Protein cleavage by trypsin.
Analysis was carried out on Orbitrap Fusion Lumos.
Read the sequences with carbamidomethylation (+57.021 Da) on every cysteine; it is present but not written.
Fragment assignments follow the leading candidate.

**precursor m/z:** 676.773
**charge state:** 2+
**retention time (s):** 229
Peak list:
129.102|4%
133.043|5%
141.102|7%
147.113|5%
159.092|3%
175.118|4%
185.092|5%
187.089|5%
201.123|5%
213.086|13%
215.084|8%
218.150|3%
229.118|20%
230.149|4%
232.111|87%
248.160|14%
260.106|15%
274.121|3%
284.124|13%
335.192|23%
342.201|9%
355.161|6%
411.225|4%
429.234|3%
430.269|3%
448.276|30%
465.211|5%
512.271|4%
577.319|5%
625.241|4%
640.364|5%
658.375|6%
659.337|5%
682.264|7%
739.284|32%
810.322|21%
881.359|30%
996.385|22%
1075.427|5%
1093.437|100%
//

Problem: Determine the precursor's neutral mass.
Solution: A neutral mass of 1351.531 Da follows from (m/z − 1.00728) × 2.

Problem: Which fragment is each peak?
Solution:
129.10	y1-H2O
133.04	a1
147.11	y1
185.09	int PD-CO
213.09	int PD
230.15	y2-H2O
232.11	a2
248.16	y2
260.11	b2
284.12	int PDA
355.16	int PDAA
465.21	y4
625.24	y5
682.26	y6
739.28	y7
810.32	y8
881.36	y9
996.39	y10
1075.43	y11-H2O
1093.44	y11

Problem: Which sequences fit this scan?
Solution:
1. CVPDAAGGCCGTK (99%)

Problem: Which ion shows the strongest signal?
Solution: It is y11 at m/z 1093.437: the last 11 residues (PDAAGGCCGTK), charge 1+.